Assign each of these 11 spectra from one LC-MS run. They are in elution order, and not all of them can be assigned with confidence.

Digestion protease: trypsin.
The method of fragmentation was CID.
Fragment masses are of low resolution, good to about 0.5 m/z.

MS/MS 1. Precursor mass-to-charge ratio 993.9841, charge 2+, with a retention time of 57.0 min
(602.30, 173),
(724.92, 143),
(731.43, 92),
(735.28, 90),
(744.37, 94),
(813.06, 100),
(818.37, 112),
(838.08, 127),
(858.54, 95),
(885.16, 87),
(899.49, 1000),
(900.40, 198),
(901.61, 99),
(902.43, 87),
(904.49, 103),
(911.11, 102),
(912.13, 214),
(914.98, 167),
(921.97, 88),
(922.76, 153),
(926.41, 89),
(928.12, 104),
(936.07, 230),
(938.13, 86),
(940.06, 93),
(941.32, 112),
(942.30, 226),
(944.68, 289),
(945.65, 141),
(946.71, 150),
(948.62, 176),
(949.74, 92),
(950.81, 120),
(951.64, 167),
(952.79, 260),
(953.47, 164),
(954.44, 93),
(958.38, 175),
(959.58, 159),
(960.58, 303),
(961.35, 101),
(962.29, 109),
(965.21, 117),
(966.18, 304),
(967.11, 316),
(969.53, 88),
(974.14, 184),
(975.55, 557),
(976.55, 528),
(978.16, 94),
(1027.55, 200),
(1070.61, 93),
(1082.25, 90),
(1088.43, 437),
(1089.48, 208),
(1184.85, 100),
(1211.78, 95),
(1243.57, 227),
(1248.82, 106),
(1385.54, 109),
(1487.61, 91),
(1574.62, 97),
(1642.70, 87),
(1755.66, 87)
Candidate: ALDISDESEQPAEASVLGR
Confidence: 99%
Fragment assignments:
m/z 602.30: y6
m/z 731.43: y7
m/z 899.49: y9
m/z 1027.55: y10
m/z 1243.57: y12
m/z 1487.61: y14
m/z 1574.62: y15
m/z 960.58: b9
m/z 1088.43: b10
m/z 1385.54: b13
m/z 1642.70: b16
m/z 1755.66: b17
m/z 942.30: b9-H2O
m/z 744.37: b7 or y14^2+
m/z 900.40: y9 13C
m/z 1089.48: b10 13C

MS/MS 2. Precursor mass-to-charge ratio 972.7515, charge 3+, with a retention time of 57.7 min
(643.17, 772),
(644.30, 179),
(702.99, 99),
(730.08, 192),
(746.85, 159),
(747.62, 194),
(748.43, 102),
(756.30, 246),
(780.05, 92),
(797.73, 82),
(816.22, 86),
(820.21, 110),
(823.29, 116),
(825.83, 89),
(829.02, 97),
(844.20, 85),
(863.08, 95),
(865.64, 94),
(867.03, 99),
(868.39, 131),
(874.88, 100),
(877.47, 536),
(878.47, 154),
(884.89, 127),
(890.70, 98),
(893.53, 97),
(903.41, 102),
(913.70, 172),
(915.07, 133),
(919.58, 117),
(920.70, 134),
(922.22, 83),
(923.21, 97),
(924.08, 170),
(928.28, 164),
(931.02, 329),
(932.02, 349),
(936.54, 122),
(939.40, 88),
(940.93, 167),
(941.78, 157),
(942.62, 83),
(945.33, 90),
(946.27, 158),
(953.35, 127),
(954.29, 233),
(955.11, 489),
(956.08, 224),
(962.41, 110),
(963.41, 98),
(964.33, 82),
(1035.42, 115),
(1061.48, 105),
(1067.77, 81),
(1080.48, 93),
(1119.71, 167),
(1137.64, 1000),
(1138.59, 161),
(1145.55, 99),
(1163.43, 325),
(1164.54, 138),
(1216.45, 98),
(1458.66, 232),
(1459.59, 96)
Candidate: MEAVGSSGGSTAQPVVIEDC(cam)GQLPDDHC(cam)
Confidence: 90%
Fragment assignments:
m/z 643.17: y5
m/z 756.30: y6
m/z 1216.45: y10
m/z 829.02: y14^2+
m/z 877.47: y15^2+
m/z 1035.42: b12
m/z 1163.43: b13
m/z 1458.66: b16
m/z 1137.64: b23^2+
m/z 730.08: b16^2+ or y12^2+
m/z 644.30: y5 13C
m/z 1164.54: b13 13C
m/z 1459.59: b16 13C

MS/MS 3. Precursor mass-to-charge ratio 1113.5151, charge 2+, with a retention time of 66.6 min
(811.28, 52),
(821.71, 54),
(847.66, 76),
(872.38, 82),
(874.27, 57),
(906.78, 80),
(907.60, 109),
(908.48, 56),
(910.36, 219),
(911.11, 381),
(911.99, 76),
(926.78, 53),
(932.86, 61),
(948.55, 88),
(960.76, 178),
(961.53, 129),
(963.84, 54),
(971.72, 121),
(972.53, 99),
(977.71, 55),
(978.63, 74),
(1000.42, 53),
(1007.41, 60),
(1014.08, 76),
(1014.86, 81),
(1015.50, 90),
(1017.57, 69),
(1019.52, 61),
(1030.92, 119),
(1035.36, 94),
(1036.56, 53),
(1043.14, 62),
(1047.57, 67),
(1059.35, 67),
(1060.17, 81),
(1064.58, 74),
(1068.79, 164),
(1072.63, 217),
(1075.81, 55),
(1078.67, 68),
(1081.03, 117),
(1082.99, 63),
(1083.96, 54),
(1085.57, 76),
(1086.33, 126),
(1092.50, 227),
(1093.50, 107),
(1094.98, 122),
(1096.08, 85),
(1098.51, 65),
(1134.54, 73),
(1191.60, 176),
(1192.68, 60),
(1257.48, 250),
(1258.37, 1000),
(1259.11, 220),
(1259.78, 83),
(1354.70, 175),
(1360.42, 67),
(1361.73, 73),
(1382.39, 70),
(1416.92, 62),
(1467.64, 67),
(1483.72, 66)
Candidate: SQGDLEELYVMNDGISGEAAK
Confidence: 90%
Fragment assignments:
m/z 961.53: y10
m/z 1092.50: y11
m/z 1191.60: y12
m/z 1354.70: y13
m/z 872.38: b8
m/z 1035.36: b9
m/z 1134.54: b10
m/z 911.11: y17-H2O^2+
m/z 1017.57: b9-H2O
m/z 1361.73: b12-H2O
m/z 1007.41: a9
m/z 1036.56: b9 13C
m/z 1093.50: y11 13C
m/z 1192.68: y12 13C

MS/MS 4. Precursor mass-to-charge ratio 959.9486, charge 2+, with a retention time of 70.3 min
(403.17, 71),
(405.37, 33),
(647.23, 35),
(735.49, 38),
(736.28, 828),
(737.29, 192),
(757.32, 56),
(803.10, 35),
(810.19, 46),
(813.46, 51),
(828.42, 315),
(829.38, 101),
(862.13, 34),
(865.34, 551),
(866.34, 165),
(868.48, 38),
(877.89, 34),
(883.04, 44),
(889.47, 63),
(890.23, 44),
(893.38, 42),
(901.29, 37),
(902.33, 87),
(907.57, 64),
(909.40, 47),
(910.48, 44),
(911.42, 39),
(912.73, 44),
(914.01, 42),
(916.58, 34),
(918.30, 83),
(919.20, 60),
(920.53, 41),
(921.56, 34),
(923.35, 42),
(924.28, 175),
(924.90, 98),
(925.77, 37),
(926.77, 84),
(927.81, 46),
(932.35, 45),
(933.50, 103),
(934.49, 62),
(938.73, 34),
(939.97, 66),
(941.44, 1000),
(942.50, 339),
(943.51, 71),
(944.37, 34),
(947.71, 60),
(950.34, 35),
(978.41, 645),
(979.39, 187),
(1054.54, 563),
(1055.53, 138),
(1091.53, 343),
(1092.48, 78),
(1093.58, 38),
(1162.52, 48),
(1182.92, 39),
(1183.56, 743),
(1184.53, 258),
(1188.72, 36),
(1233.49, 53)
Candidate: EVQEAEAAILEPAYADEA
Confidence: 90%
Fragment assignments:
m/z 736.28: y7
m/z 865.34: y8
m/z 978.41: y9
m/z 1091.53: y10
m/z 1162.52: y11
m/z 1233.49: y12
m/z 757.32: b7
m/z 828.42: b8
m/z 941.44: b9
m/z 1054.54: b10
m/z 1183.56: b11
m/z 923.35: b9-H2O
m/z 924.28: b9-NH3
m/z 737.29: y7 13C
m/z 829.38: b8 13C
m/z 866.34: y8 13C
m/z 942.50: b9 13C
m/z 979.39: y9 13C
m/z 1055.53: b10 13C
m/z 1092.48: y10 13C
m/z 1184.53: b11 13C

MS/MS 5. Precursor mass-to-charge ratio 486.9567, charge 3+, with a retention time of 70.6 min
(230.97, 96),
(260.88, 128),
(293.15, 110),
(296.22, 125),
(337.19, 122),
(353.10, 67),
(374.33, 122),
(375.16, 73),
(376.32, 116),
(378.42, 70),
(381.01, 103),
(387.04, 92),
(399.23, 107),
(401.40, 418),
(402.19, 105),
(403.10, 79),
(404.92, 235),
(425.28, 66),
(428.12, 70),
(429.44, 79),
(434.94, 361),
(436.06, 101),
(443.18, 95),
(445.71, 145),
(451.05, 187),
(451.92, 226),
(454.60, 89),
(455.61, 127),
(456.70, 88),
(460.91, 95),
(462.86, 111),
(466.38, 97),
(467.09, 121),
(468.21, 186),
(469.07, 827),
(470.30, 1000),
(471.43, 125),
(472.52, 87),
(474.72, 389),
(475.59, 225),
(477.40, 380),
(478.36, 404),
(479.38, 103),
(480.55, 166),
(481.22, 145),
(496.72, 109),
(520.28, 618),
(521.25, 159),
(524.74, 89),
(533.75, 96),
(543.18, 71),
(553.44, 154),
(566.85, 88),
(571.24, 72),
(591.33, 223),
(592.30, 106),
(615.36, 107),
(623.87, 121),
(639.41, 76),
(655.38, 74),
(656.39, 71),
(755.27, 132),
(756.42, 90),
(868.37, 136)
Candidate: LGTQLEILAPIKY
Confidence: 90%
Fragment assignments:
m/z 520.28: y4
m/z 591.33: y5
m/z 296.22: y5^2+
m/z 353.10: y6^2+
m/z 755.27: b7
m/z 378.42: b7^2+
m/z 868.37: b8
m/z 434.94: b8^2+
m/z 470.30: b9^2+
m/z 639.41: b12^2+
m/z 481.22: prec-H2O^3+
m/z 521.25: y4 13C
m/z 592.30: y5 13C

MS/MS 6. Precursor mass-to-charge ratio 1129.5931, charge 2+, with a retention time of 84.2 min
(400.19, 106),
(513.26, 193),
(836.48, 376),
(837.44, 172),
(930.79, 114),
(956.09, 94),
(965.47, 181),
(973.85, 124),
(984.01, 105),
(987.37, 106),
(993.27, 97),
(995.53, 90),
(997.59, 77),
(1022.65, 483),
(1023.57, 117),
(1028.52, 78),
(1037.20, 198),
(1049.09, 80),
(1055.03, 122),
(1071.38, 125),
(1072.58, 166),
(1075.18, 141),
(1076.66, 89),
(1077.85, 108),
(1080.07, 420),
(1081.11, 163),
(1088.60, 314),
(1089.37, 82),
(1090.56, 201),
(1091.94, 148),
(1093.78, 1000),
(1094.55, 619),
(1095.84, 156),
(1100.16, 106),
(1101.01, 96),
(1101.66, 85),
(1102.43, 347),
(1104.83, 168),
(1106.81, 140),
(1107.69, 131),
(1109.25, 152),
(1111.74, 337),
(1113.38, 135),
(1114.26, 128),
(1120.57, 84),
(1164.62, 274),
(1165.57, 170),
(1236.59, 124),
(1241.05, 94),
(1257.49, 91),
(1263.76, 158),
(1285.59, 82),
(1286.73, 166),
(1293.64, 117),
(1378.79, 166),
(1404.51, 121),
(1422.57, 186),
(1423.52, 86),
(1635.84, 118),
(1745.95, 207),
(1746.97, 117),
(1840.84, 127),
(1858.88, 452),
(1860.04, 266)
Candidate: FNDFVGSLDVAAGEPLLLPQR
Confidence: 99%
Fragment assignments:
m/z 400.19: y3
m/z 513.26: y4
m/z 836.48: y7
m/z 965.47: y8
m/z 1022.65: y9
m/z 1093.78: y10
m/z 1164.62: y11
m/z 1263.76: y12
m/z 1378.79: y13
m/z 1635.84: y16
m/z 995.53: b9
m/z 1236.59: b12
m/z 1293.64: b13
m/z 1422.57: b14
m/z 1745.95: b17
m/z 1858.88: b18
m/z 1404.51: b14-H2O
m/z 1840.84: b18-H2O
m/z 1076.66: y10-NH3 or b10-H2O
m/z 1120.57: prec-H2O^2+
m/z 837.44: y7 13C
m/z 1023.57: y9 13C
m/z 1423.52: b14 13C
m/z 1746.97: b17 13C
m/z 1860.04: b18 13C

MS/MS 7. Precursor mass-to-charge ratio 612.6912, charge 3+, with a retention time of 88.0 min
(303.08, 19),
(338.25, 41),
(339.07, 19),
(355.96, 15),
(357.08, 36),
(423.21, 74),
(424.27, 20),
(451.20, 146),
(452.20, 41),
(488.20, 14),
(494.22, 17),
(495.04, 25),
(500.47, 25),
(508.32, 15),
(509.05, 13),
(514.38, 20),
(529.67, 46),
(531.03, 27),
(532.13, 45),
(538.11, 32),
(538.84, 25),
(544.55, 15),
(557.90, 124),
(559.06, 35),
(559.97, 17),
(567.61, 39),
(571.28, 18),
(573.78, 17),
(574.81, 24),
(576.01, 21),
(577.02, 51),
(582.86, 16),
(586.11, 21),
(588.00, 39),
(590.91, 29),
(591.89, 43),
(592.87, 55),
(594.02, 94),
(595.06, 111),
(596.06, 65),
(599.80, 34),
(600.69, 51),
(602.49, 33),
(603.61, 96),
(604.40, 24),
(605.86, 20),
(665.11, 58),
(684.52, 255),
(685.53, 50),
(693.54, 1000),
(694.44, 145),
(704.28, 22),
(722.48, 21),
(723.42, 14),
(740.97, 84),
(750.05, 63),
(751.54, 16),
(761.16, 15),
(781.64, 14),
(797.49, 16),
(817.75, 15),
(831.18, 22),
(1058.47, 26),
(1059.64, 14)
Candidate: (pyro)-QLLIGTIGDQVLALDKR
Confidence: 99%
Fragment assignments:
m/z 602.49: y5
m/z 557.90: y10^2+
m/z 665.11: y12^2+
m/z 693.54: y13^2+
m/z 750.05: y14^2+
m/z 338.25: b3
m/z 451.20: b4
m/z 722.48: b7
m/z 684.52: y13-H2O^2+
m/z 740.97: y14-H2O^2+
m/z 452.20: b4 13C

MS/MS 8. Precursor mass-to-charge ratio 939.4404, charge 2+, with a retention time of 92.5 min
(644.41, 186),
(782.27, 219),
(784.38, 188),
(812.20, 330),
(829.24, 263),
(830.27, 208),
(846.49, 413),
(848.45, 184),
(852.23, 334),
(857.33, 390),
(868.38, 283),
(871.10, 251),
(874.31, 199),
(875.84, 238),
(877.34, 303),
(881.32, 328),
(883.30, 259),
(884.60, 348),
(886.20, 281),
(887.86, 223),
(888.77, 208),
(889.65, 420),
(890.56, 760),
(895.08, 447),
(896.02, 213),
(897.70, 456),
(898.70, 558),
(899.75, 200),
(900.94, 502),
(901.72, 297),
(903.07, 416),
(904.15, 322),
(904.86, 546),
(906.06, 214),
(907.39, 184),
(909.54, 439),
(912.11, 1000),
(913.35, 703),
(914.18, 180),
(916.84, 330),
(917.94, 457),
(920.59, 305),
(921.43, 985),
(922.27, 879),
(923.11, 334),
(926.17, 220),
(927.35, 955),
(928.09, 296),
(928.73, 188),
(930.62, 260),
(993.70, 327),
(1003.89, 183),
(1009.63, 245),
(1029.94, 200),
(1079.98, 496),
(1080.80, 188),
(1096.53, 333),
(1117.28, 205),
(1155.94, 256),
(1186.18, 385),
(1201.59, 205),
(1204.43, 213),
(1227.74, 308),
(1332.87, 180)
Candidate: EATDAYMSYAMSVLLGR
Confidence: 90%
Fragment assignments:
m/z 644.41: y6
m/z 846.49: y8
m/z 1009.63: y9
m/z 1096.53: y10
m/z 1227.74: y11
m/z 782.27: b7
m/z 930.62: prec-H2O^2+

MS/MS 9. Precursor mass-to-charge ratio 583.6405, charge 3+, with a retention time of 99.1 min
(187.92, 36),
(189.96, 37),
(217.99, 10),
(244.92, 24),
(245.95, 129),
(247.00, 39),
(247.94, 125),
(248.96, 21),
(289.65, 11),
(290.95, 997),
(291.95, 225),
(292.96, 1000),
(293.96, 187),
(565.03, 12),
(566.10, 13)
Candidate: SVAEELTTSIADMLLR
Confidence: 60%
Fragment assignments: none made

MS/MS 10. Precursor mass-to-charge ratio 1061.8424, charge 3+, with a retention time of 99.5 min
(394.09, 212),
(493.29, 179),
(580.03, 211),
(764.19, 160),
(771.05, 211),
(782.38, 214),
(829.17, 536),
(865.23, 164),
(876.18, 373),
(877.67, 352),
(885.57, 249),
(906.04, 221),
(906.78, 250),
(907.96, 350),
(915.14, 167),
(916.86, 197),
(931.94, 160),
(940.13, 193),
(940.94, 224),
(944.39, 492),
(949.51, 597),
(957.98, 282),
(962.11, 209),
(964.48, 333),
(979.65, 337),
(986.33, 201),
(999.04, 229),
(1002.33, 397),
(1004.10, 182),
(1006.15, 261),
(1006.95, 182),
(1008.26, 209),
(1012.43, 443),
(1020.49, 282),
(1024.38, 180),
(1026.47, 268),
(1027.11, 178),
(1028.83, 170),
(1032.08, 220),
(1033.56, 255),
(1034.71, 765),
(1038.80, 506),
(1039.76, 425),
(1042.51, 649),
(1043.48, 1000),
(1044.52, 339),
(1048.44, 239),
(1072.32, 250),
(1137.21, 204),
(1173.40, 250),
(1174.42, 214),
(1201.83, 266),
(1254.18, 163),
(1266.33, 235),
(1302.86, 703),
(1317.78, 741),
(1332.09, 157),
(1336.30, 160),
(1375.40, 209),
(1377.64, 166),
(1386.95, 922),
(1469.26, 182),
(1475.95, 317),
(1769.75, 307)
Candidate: LIGSGQTNTLANVC(cam)NLLGALMMEDSSVC(cam)SK
Confidence: 90%
Fragment assignments:
m/z 394.09: y3
m/z 493.29: y4
m/z 580.03: y5
m/z 782.38: y7
m/z 1042.51: y9
m/z 1173.40: y10
m/z 877.67: y16^2+
m/z 957.98: y17^2+
m/z 829.17: b16^2+
m/z 1769.75: b17
m/z 885.57: b17^2+
m/z 949.51: b19^2+
m/z 1006.15: b20^2+
m/z 1137.21: b22^2+
m/z 1201.83: b23^2+
m/z 1302.86: b25^2+
m/z 1475.95: b28^2+
m/z 1024.38: y9-H2O
m/z 1386.95: b27-H2O^2+
m/z 1174.42: y10 13C

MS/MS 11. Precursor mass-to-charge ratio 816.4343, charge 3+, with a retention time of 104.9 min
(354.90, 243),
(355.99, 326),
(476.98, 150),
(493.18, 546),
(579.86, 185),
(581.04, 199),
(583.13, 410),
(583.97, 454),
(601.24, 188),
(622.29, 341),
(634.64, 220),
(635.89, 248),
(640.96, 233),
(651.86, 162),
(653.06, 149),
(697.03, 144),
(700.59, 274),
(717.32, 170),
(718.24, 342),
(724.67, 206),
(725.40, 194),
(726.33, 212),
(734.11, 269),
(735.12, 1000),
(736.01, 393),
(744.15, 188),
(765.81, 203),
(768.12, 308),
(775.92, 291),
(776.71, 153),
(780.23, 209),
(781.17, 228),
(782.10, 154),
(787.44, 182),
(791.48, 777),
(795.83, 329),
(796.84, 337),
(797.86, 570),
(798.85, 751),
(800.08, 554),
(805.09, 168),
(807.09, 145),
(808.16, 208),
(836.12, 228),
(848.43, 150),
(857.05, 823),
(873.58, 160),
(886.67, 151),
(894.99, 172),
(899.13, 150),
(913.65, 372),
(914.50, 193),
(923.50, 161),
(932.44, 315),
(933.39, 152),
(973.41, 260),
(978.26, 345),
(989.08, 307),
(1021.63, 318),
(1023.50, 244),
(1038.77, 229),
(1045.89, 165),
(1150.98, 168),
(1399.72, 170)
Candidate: IGNDASQFVGPTVLSLLLESMQK
Confidence: 90%
Fragment assignments:
m/z 493.18: y4
m/z 622.29: y5
m/z 735.12: y6
m/z 848.43: y7
m/z 808.16: y15^2+
m/z 989.08: y18^2+
m/z 932.44: b9
m/z 1399.72: b14
m/z 700.59: b14^2+
m/z 744.15: b15^2+
m/z 857.05: b17^2+
m/z 913.65: b18^2+
m/z 978.26: b19^2+
m/z 1021.63: b20^2+
m/z 1150.98: b22^2+
m/z 717.32: y6-H2O
m/z 791.48: b16-H2O^2+
m/z 736.01: y6 13C
m/z 933.39: b9 13C